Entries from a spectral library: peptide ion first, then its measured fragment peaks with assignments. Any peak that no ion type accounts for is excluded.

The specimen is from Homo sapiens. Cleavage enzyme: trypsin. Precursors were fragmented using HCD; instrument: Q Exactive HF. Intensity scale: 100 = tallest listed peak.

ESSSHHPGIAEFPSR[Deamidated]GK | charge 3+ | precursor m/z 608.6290
120.081	37	immonium F
129.103	35	y1-H2O
147.113	18	y1
155.082	18	internal-PG
189.087	18	a2
199.072	12	b2-H2O
201.087	14	internal-AE
204.135	54	y2
273.157	16	y5^2+
401.169	61	b8-H2O^2+
410.174	17	b8^2+
448.252	13	y4
449.191	13	internal-SSHH
457.711	44	b9-H2O^2+
466.718	13	b9^2+
493.232	35	b10-H2O^2+
502.231	16	b10^2+
510.196	25	b5-H2O
528.279	30	y5-NH3
545.307	100	y5
557.750	51	b11-H2O^2+
566.756	22	b11^2+
637.272	15	a6
647.254	69	b6-H2O
665.259	35	b6
675.346	14	y6-NH3
692.377	31	y6
801.327	22	b8-H2O
804.394	13	y15^2+
821.421	19	y7
875.427	17	y8-NH3
892.458	25	y8
914.410	18	b9-H2O
1114.493	20	b11-H2O
1132.506	12	b11
1159.608	12	y11
Confidence in the match: strong, 90%

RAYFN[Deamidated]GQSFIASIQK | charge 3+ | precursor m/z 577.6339
120.081	100	immonium F
129.102	69	y1-H2O
130.086	21	y1-NH3
136.076	28	immonium Y
147.113	25	y1
157.134	20	internal-IA-CO
173.129	6	internal-SI-CO
185.129	15	internal-IA
201.123	22	internal-SI
242.150	13	internal-IQ
257.161	12	y2-H2O
258.145	25	y2-NH3
275.173	23	y2
391.209	25	b3
454.207	19	b8-H2O^2+
475.289	41	y4
538.278	49	b4
546.325	93	y5
653.302	46	b5
659.415	67	y6
710.327	54	b6
752.381	15	y13^2+
787.901	16	y14^2+
806.478	30	y7
838.381	37	b7
893.507	31	y8
897.421	10	a8
907.404	39	b8-H2O
908.386	19	b8-NH3
925.412	32	b8
1044.490	6	a9
1055.464	6	b9-NH3
1072.491	24	b9
Confidence in the match: very strong, 99%

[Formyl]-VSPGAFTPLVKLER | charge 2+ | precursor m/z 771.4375
120.081	16	immonium F
155.082	12	internal-PG
175.119	18	y1
197.093	7	b2-H2O
226.119	39	internal-PGA
351.168	8	b4-H2O
369.177	36	b4
373.188	12	internal-PGAF
417.249	4	y3
422.205	8	b5-H2O
427.778	14	y7^2+
440.212	17	b5
474.239	11	internal-PGAFT
478.299	8	y8^2+
545.343	13	y4
551.838	8	y9^2+
644.404	6	y5
655.385	9	y12-H2O^2+
664.392	84	y12^2+
707.900	4	y13^2+
762.433	12	precursor-H2O^2+
854.548	100	y7
955.598	56	y8
1102.665	48	y9
1173.695	10	y10
1230.733	23	y11
1327.764	12	y12
Confidence in the match: strong, 85%